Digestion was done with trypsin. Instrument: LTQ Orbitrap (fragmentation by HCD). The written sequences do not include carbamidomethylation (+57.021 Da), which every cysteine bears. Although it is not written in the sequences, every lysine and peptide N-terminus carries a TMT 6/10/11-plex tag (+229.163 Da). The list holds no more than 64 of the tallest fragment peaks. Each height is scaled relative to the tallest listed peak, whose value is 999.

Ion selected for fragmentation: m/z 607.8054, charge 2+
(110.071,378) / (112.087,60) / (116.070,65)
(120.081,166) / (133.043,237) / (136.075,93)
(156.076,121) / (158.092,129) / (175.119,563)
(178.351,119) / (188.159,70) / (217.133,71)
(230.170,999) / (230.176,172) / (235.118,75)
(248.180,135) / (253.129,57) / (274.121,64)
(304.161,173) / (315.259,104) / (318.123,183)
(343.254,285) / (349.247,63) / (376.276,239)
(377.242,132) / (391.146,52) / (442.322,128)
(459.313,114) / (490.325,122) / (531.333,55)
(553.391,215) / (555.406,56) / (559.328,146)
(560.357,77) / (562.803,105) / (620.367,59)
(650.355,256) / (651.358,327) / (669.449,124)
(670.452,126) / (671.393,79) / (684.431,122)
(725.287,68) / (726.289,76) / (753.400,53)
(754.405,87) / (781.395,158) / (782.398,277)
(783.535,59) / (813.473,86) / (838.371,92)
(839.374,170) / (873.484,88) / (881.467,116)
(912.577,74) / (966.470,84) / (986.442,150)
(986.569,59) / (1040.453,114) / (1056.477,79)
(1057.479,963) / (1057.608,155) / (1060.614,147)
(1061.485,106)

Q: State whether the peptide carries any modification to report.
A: The answer is no.

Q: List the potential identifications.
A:
1. FLCMVCR | high, 95%

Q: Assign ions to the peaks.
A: 175.119 [y1 +R], 725.287 [y5], 838.371 [y6 +L], 377.242 [b1 +F], 490.325 [b2 +L], 650.355 [b3 +C], 781.395 [b4 +M], 158.092 [y1-17], 318.123 [y2-17], 349.247 [a1], 753.400 [a4], 112.087 [R-17 immonium], 120.081 [F immonium], 133.043 [C(cam) immonium], 230.170 [tag ion]

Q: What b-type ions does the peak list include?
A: b1, b2, b3 and b4.